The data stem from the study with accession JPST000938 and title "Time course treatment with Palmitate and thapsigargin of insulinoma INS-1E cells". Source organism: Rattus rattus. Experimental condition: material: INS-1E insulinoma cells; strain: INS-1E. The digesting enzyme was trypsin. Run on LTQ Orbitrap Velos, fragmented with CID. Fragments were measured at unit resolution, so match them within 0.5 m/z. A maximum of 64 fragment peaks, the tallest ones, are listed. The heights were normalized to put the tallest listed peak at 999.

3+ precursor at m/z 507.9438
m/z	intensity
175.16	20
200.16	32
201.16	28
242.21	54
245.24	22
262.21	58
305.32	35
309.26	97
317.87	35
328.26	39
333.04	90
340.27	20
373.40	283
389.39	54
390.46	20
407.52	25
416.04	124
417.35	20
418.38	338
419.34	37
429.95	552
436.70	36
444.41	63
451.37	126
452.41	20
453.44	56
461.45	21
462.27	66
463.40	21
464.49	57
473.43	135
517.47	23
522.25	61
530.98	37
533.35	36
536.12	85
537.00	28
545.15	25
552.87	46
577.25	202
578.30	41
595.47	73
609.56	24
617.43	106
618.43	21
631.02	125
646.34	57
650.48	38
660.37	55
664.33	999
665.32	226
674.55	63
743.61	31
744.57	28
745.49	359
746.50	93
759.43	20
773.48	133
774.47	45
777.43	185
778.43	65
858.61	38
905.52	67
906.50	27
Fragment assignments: {"y1": 175.16, "y2": 262.21, "y4": 462.27, "y5": 577.25, "y6": 664.33, "y7": 777.43, "y7++": 389.39, "y8": 905.52, "y8++": 453.44, "y9++": 517.47, "y10++": 552.87, "b1": 418.38, "b3": 617.43, "b3++": 309.26, "b4": 745.49, "b4++": 373.40, "b5": 858.61, "b5++": 429.95, "b6++": 473.43, "b9++": 631.02, "y6-H2O": 646.34, "y7-H2O": 759.43, "a2": 461.45, "y6++ or y3": 333.04, "b1 13C": 419.34, "y4 13C": 463.40, "y5 13C": 578.30, "b3 13C": 618.43, "y6 13C": 665.32, "b4 13C": 746.50, "y7 13C": 778.43, "y8 13C": 906.50}
Proposed peptide: [iTRAQ8plex]-LAQQISDEASR
Reliability: secure, 99%
Mods: an iTRAQ 8-plex tag on the N-terminus; Chemical formula: C56[13C]7H108N19[15N]O23; Monoisotopic mass: 1520.8101 Da; Error: -0.4 ppm; Explained intensity: 75%; Bonds covered: 9 of 10; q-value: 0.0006; Protein: ubiquitinyl hydrolase 1 (Usp9x, A0A0G2K2C7); Protein positions: 1226-1236; Observed mass: 1520.810 Da; Order not shown by the fragments: E8-A9